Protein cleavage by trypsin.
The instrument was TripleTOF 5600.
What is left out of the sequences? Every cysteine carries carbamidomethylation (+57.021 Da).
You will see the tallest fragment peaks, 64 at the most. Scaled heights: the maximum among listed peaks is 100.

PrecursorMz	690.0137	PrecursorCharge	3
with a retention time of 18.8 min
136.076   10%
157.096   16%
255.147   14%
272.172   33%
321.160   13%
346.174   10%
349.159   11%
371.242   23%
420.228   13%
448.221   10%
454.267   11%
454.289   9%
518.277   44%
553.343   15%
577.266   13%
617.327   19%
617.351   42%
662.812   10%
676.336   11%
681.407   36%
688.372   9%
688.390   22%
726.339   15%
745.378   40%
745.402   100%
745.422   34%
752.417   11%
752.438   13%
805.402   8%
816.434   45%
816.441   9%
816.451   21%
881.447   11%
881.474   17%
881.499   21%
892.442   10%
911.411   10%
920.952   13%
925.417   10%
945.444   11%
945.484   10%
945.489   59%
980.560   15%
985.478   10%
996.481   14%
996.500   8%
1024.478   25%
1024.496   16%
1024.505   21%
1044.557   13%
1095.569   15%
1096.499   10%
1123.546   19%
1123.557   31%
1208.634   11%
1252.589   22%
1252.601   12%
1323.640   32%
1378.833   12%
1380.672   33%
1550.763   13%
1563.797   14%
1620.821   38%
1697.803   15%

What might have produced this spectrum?
VGAGYGPGHDLVEAGAVM[+15.9949]VPR (almost certain)

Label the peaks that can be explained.
272.172  y2
371.242  y3
518.277  y4
617.351  y5
688.390  y6
745.402  y7
816.441  y8
945.484  y9
1044.557  y10
1563.797  y15
1620.821  y16
892.442  y17++
920.952  y18++
157.096  b2
448.221  b5
911.411  b10
1024.478  b11
1123.557  b12
1252.601  b13
1323.640  b14
1380.672  b15
1550.763  b17
1697.803  b18
255.147  y2-NH3
553.343  y5-CH4SO
681.407  y7-CH4SO
752.438  y8-CH4SO
881.499  y9-CH4SO
980.560  y10-CH4SO
420.228  a5
996.500  a11
1095.569  a12
349.159  internal GPGH
136.076  imm(Y)

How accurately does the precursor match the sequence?
Theory gives m/z 690.0142; the error is then -0.7 ppm.

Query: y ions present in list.
y2, y3, y4, y5, y6, y7, y8, y9, y10, y15, y16, y17 and y18.

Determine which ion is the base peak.
The ion observed at m/z 745.402 is y7. It represents the last 7 residues (GAVMVPR), charge 1+.